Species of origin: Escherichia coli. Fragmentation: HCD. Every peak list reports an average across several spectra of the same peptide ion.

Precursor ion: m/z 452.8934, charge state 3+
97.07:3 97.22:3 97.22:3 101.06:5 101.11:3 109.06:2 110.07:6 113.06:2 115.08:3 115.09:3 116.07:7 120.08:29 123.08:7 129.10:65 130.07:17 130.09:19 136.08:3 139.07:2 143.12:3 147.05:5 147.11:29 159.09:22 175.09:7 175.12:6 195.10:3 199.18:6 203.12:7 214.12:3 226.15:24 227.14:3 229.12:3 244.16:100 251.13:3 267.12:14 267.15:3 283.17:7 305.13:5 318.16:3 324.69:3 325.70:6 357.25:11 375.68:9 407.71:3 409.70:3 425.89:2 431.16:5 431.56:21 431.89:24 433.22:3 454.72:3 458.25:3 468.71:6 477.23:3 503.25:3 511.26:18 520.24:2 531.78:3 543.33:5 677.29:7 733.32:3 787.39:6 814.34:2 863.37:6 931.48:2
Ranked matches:
#1 M(+15.99)FFKEDWIPK, 99%
Modified residues: oxidation on M1
Molecular formula: C66H93N13O16S
Monoisotopic mass: 1355.6584 Da
Cleavages seen: 7 of 9
From protein: NADH-quinone oxidoreductase subunit H (nuoH, P0AFD4)
Order taken from the database: M1-F2, E5-D6
Ion assignments:
| m/z | ion |
|---|---|
| 101.11 | imm K |
| 120.08 | imm F |
| 129.10 | y_1-H2O |
| 130.09 | y_1-NH3 |
| 147.11 | y_1 |
| 159.09 | imm W |
| 226.15 | y_2-H2O |
| 227.14 | y_2-NH3 |
| 244.16 | y_2 |
| 267.12 | a_2 |
| 357.25 | y_3 |
| 431.16 | int. EDW |
| 431.56 | parent-CH4SO+++ |
| 431.89 | parent-CH4SO+++ iso1 |
| 458.25 | y_7++ |
| 520.24 | int. FKED |
| 531.78 | y_8++ |
| 543.33 | y_4 |
| 787.39 | y_6 |
| 814.34 | b_6 |